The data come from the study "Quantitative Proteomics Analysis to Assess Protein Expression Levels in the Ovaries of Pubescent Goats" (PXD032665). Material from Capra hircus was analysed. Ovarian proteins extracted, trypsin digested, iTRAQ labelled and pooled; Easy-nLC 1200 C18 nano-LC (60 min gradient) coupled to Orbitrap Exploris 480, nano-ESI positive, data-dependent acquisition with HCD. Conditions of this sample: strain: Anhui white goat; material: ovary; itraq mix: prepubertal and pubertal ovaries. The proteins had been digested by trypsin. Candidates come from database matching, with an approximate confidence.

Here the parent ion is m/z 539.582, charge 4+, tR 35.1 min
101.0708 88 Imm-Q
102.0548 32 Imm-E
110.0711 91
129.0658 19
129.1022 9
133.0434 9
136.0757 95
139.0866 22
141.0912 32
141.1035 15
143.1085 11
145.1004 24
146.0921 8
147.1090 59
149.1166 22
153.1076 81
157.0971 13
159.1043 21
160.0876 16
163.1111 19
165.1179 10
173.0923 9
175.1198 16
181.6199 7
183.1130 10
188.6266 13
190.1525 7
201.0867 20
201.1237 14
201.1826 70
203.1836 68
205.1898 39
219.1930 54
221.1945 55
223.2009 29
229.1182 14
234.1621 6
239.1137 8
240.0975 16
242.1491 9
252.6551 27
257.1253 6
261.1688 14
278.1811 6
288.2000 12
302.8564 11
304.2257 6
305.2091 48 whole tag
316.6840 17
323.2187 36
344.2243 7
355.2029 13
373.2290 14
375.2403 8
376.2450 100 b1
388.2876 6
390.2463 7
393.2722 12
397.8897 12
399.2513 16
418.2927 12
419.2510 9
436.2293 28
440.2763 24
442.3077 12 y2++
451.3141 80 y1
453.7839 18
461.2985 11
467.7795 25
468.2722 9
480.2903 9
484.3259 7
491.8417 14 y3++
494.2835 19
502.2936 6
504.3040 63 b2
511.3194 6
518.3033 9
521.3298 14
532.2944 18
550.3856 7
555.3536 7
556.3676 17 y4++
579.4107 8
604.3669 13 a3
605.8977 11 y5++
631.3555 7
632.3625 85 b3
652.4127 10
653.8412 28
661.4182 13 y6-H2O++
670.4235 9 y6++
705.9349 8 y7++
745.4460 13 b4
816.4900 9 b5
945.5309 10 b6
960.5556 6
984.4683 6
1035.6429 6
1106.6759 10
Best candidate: [+304.2054]-AQQLAEVEVK[+304.2054]K[+304.2054] - 99%
Modifications: an iTRAQ 8-plex tag on the N-terminus, an iTRAQ 8-plex tag on K10 and an iTRAQ 8-plex tag on K11 | Share of listed intensity explained: 28% | Protein: Major vault protein (MVP, A0A452DVK6)